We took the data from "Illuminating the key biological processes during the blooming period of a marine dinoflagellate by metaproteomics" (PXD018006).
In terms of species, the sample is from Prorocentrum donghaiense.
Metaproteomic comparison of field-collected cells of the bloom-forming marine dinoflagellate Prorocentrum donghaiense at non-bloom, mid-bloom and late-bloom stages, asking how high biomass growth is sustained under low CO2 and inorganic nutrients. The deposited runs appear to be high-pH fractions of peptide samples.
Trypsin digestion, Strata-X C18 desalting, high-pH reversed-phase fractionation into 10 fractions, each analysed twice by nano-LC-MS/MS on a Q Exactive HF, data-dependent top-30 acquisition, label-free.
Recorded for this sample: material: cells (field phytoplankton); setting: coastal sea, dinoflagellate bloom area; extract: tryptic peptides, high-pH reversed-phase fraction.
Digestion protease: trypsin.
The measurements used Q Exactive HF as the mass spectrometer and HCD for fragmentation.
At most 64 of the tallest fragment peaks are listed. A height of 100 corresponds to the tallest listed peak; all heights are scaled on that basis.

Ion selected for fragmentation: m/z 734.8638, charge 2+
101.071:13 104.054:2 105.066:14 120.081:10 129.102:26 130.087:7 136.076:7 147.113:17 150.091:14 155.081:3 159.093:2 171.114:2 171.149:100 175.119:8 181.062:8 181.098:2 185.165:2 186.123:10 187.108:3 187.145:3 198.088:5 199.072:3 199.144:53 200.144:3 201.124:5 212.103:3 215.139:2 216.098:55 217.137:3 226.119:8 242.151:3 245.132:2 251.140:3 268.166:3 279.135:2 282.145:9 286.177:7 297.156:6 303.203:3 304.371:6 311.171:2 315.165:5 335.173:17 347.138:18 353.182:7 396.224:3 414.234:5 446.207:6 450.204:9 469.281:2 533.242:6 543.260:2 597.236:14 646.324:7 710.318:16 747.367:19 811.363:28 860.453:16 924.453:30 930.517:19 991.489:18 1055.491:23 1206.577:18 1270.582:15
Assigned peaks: y1 +K 147.113 | y3 +GM 335.173 | y4 +D 450.204 | y5 +M(+15.99) 597.236 | y6 +L 710.318 | y7 +T 811.363 | y8 +L 924.453 | y9 +M 1055.491 | y11 +SQ 1270.582 | b2 +VV 199.144 | b3 +S 286.177 | b4 +Q 414.234 | y1-H2O 129.102 | y1-NH3 130.087 | y5-CH4SO 533.242 | y6-CH4SO 646.324 | y7-CH4SO 747.367 | y8-CH4SO 860.453 | y9-CH4SO 991.489 | y11-CH4SO 1206.577 | b3-H2O 268.166 | b4-H2O 396.224 | a2 171.149 | internal VS 187.108 | internal LT-CO 187.145 | internal SQ-H2O 198.088 | internal LT 215.139 | internal SQ 216.098 | internal ML-CO 217.137 | internal ML 245.132 | internal VSQ-H2O 297.156 | internal VSQ 315.165 | internal SQM 347.138 | internal VSQM 446.207 | imm Q 101.071 | imm M 104.054 | b2 13C 200.144
Proposed peptide: VVSQMLTLM(+15.99)DGMK
Certainty: secure, 99%
Mods: oxidation on M9
Molecular formula: C61H109N15O20S3
Theoretical neutral mass: 1467.7135 Da
Precursor mass error: -0.3 ppm
Intensity explained: 79%
Cleavages seen: 10 of 12